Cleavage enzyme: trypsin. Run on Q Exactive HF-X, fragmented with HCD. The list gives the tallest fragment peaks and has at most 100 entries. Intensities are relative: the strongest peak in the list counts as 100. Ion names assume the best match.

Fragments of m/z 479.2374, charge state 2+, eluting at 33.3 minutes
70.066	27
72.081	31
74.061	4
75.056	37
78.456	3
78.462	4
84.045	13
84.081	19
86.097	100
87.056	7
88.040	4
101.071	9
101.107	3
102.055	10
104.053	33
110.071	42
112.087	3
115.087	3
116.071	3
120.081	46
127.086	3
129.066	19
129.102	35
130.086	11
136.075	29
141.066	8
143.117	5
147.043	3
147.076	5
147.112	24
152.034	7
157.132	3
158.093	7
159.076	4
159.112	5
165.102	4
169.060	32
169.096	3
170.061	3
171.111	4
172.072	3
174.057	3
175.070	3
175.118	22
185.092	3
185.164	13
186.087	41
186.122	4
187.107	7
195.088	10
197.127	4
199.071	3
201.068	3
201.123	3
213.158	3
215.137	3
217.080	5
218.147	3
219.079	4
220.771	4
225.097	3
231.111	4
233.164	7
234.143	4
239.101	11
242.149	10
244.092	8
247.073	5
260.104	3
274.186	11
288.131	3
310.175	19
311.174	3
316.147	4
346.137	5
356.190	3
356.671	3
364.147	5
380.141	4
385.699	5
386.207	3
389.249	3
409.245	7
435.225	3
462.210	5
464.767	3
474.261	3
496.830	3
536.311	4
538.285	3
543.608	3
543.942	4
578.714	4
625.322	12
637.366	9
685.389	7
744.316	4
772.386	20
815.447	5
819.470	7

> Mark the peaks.
72.081: immonium V; 84.045: immonium E-18; 84.081: immonium K-17; 101.071: immonium Q; 101.107: immonium K; 102.055: immonium E; 120.081: immonium F; 129.102: y1-18; 130.086: y1-17; 136.075: immonium Y; 147.112: y1; 158.093: a2; 169.060: b2-17; 186.087: b2; 310.175: y2; 316.147: int(SEV); 346.137: int(FSE-18); 364.147: int(FSE); 409.245: y3; 538.285: y4; 625.322: y5; 772.386: y6

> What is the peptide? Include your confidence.
GQFSEVYK
Chance of being right: 99%

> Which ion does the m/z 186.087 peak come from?
That's b2 at m/z 186.087, in other words the first 2 residues (GQ), charge 1+.

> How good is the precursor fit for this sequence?
Theoretical m/z = 479.2374, thus error = -0.1 ppm.